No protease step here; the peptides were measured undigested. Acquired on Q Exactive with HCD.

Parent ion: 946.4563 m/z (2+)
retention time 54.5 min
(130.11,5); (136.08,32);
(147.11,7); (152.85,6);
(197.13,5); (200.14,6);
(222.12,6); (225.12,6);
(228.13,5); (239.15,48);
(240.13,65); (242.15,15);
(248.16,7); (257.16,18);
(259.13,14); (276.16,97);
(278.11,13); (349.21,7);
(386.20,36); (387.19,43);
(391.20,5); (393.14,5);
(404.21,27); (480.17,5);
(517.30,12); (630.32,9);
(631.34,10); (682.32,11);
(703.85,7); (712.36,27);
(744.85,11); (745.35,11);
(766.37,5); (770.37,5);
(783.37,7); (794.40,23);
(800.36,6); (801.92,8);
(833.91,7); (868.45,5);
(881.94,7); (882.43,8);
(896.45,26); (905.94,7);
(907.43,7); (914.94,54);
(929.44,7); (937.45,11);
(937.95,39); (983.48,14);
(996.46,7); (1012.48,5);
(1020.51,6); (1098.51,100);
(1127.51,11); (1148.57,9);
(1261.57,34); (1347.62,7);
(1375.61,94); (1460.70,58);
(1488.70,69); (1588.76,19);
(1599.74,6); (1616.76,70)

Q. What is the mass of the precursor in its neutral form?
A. That works out to 1890.898 Da: (m/z − 1.00728) × 2.

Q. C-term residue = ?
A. Glutamate, written E.

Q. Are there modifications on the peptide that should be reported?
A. Yes, modified as follows: cyclisation to pyroglutamate on the N-terminus.

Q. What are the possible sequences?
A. (pyro)-QLEDGRTLSDYNIQKE [99%]

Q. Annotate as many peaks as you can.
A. imm. Y 136.08 | a2 197.13 | internal NI-CO 200.14 | b2 225.12 | internal NI 228.13 | internal IQ 242.15 | internal QK 257.16 | y2-NH3 259.13 | y2 276.16 | internal YN 278.11 | y3-H2O 386.20 | y3-NH3 387.19 | internal YNI 391.20 | internal DYN 393.14 | y3 404.21 | internal SDYN 480.17 | y4 517.30 | y5 631.34 | b6 682.32 | y12-NH3++ 703.85 | y12++ 712.36 | b13++ 744.85 | b13++ isotope 745.35 | b7 783.37 | y6 794.40 | b14-NH3++ 800.36 | a8 868.45 | y15-H2O++ 881.94 | y15-NH3++ 882.43 | b8 896.45 | p-H2O++ 937.45 | p-NH3++ 937.95 | b9 983.48 | y8 996.46 | b10 1098.51 | b11 1261.57 | a12 1347.62 | b12 1375.61 | a13 1460.70 | b13 1488.70 | a14 1588.76 | b14-NH3 1599.74 | b14 1616.76

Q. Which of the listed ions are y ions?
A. y2, y3, y4, y5, y6, y8 and y12.